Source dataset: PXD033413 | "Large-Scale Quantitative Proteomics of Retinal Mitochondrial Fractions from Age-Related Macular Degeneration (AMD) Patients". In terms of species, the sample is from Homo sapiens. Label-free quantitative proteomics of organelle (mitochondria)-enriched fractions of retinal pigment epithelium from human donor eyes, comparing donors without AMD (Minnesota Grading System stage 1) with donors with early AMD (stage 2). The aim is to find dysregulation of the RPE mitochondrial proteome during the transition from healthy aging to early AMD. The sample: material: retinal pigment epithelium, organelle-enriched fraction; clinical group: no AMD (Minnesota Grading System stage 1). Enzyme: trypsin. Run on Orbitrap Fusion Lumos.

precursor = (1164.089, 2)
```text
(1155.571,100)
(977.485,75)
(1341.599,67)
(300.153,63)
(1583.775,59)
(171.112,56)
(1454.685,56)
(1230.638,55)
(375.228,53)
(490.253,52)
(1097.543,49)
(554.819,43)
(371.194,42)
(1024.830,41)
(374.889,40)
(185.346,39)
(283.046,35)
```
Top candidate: GLEAFGGLKLEDTYTNKDLDK [90%]
PTMs: none; Theoretical neutral mass: 2326.1693 Da; Explained intensity: 64%; Bond coverage: 8 of 20; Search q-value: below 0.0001; Source protein: Hydroxymethylglutaryl-CoA synthase, mitochondrial (HMGCS2, P54868); Protein positions: 334-354; Stretches of unproven order: G1-L2, F5-K9, E11-D12, T13-K17, L19-K21
Peak labels: [(171.11, "b2"), (300.15, "b3"), (371.19, "b4"), (375.23, "y3"), (490.25, "y4"), (1097.54, "y9"), (1155.57, "precursor-NH3++"), (1230.64, "b12"), (1341.60, "y11"), (1454.69, "y12")]